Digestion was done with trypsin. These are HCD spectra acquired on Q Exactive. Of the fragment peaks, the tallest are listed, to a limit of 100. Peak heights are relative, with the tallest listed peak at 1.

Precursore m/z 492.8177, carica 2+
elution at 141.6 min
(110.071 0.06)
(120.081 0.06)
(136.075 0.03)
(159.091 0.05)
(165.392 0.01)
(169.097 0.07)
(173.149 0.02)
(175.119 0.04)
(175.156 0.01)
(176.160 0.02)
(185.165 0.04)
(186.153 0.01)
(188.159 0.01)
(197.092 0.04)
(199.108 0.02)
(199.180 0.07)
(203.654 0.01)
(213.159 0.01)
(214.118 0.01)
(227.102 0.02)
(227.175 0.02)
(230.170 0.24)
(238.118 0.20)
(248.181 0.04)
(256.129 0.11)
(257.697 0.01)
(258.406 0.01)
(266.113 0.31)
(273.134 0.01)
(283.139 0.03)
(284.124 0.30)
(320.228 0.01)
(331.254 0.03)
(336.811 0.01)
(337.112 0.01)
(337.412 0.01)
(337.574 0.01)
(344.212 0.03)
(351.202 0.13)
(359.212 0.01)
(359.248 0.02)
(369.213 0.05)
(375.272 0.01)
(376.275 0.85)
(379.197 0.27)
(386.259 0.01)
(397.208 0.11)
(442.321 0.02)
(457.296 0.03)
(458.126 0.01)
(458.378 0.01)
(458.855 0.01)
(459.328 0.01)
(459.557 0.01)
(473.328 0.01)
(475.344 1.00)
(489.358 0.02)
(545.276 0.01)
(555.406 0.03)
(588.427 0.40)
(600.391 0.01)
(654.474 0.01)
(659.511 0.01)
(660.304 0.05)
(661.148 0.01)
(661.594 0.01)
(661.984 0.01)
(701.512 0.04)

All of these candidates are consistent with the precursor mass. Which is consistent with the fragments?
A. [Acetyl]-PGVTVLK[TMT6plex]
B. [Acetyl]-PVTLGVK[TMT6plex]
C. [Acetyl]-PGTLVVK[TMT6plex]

Chosen: A ([Acetyl]-PGVTVLK[TMT6plex]).

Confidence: 90%
Fragment assignments: y1+ = 376.28, y2+ = 489.36, y3+ = 588.43, b2+ = 197.09, b4+ = 397.21, y1-NH3+ = 359.25, y5-NH3++ = 386.26, b4-H2O+ = 379.20, a2+ = 169.10, a4+ = 369.21, cleaved tag = 230.17